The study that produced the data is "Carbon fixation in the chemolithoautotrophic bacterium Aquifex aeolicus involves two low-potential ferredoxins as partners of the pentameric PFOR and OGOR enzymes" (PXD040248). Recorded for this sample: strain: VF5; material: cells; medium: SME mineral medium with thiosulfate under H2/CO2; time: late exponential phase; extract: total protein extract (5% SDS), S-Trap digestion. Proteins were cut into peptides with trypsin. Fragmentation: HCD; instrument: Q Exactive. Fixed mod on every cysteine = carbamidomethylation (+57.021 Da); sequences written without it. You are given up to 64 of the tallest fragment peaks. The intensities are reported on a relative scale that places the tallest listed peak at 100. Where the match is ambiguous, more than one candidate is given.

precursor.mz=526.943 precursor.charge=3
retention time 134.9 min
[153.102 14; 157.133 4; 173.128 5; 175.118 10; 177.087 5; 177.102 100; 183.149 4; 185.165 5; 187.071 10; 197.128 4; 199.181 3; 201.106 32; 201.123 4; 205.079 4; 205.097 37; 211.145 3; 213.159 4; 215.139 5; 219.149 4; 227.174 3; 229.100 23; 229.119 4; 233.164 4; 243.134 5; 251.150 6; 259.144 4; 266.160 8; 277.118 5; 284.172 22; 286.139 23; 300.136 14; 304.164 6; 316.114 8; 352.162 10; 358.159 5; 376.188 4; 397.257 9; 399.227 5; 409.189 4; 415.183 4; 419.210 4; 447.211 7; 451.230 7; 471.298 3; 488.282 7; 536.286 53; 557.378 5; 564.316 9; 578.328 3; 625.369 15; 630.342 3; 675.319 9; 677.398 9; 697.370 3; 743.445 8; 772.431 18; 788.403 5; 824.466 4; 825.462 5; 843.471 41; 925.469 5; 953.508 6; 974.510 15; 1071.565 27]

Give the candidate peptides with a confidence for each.
GFFGVPMAFVEIHK
Confidence in the match: 99%
Not ruled out: -

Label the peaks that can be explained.
a_2+ 177.102, y_9++ 536.286, y_7+ 843.471, b_2+ 205.097, int(PM-CO) 201.106, y_9+ 1071.565, int(PM) 229.100, y_2+ 284.172, y_6+ 772.431, y_5+ 625.369, y_8+ 974.510, int(PMA) 300.136, b_3+ 352.162, int(PMAFVE) 675.319, y_3+ 397.257, y_2-H2O+ 266.160, int(IH) 251.150, int(FGV) 304.164, y_7-H2O+ 825.462, int(EI) 243.134, int(EI-CO) 215.139, int(VE) 229.119, int(FVE) 376.188, int(VP) 197.128, int(VE-CO) 201.123, b_4+ 409.189